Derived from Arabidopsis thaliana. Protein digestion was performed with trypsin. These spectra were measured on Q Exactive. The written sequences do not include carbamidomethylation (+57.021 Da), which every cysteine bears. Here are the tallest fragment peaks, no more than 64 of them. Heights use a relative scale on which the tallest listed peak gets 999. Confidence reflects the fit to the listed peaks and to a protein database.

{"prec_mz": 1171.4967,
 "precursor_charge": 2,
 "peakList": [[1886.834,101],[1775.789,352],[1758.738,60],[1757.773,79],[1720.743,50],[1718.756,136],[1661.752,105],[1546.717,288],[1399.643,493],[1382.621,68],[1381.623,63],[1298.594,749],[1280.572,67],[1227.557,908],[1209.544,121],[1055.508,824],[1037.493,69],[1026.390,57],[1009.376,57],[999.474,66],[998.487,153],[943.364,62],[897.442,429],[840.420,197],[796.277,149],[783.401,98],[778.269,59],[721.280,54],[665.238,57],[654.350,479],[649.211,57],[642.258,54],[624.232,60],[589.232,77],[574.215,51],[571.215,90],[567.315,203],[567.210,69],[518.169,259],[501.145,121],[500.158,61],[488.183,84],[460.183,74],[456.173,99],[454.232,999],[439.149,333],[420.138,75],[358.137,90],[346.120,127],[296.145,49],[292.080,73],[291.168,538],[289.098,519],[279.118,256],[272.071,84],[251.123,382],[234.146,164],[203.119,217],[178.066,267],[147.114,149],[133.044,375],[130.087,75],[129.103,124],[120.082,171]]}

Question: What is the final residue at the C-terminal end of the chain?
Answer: The residue is lysine (K).

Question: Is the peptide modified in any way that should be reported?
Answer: Yes. Reportable: deamidation on N12.

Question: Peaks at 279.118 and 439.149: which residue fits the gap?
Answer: The interval measures 160.031 and matches cysteine (C) with carbamidomethylation, residue mass 160.031.

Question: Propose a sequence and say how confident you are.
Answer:
#1 FMCQGGDFTAGN[+0.9840]GTGGESIYGSK: secure

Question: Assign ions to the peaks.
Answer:
454.23: y4
1227.56: y13
1055.51: y11
1298.59: y14
291.17: y3
289.10: int(CQ)
1399.64: y15
654.35: y6
897.44: y9
251.12: a2
133.04: immonium C(cam)
1775.79: y19
439.15: b3
1546.72: y16
279.12: b2
567.32: y5
840.42: y8
120.08: immonium F
234.15: y2
998.49: y10
796.28: b7
147.11: y1
1718.76: y18
346.12: int(CQG)
129.10: y1-H2O
1209.54: y13-H2O
1661.75: y17
1886.83: y20-NH3
783.40: y7
358.14: int(QGGD)
1757.77: y19-H2O
130.09: y1-NH3
420.14: int(MCQ)
292.08: int(MC)
567.21: b4
1037.49: y11-H2O
1382.62: y15-NH3
1280.57: y14-H2O
1381.62: y15-H2O
624.23: b5
778.27: b7-H2O
1026.39: b9-H2O

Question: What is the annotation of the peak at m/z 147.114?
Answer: The identity of the m/z 147.114 peak is y1: the last residue (K), charge 1+.

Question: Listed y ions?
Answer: y1, y2, y3, y4, y5, y6, y7, y8, y9, y10, y11, y13, y14, y15, y16, y17, y18 and y19.